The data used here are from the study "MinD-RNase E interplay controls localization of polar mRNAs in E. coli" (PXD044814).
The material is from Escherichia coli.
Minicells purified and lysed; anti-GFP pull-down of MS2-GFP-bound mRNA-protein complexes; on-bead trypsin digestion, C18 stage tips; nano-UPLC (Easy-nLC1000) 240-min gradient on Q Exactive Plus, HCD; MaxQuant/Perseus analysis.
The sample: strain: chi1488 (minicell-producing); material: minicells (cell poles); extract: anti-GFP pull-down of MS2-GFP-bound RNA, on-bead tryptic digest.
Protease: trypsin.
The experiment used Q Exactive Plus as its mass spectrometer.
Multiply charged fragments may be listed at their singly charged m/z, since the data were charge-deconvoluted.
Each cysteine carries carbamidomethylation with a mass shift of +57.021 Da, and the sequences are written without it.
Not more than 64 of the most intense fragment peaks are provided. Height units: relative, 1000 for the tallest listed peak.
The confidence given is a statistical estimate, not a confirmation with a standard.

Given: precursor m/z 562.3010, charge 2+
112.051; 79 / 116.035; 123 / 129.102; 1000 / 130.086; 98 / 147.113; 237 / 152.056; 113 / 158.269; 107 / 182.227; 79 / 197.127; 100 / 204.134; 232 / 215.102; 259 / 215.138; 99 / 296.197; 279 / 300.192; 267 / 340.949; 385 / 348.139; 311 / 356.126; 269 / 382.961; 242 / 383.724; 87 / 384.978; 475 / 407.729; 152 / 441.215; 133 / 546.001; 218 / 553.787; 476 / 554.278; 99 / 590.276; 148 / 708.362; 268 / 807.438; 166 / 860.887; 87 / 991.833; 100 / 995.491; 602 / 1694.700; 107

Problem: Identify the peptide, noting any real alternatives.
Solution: KGMVLNYNGK - high, 99%

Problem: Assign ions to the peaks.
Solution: 129.102 (y1-H2O); 130.086 (y1-NH3); 147.113 (y1); 204.134 (y2); 553.787 (precursor-NH3 2+); 708.362 (y6); 807.438 (y7); 995.491 (y9)

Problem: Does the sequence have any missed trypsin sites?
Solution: 1; cleavage was missed after K1.

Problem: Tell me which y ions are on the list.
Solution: y1, y2, y6, y7 and y9.